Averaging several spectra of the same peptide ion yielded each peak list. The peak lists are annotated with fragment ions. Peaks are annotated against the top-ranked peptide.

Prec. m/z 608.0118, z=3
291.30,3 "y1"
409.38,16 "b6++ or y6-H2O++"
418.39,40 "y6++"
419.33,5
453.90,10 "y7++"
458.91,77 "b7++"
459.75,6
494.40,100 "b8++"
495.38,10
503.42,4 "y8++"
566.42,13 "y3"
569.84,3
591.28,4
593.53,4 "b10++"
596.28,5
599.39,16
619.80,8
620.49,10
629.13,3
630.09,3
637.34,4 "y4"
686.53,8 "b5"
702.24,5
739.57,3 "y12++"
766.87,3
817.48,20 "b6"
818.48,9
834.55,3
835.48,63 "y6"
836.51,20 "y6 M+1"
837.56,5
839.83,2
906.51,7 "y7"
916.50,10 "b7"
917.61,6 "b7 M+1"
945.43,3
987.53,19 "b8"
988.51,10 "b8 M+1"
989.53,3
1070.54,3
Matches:
- (+144.10)-ISMPIMVAPTAFQK(+144.10), probability 0.99
Mods: an iTRAQ 4-plex tag on the N-terminus and an iTRAQ 4-plex tag on K14; Elemental formula: C78[13C]6H140N18[15N]2O20S2; Theoretical neutral mass: 1821.0136 Da; Intensity explained: 80%; Bond coverage: 8 of 13; Order not shown by the fragments: I1-S2, M3-I5, P9-T10, F12-Q13

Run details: Organism(s): Arabidopsis thaliana. The data were collected using CID fragmentation. Fragments were measured at unit resolution, so match them within 0.5 m/z.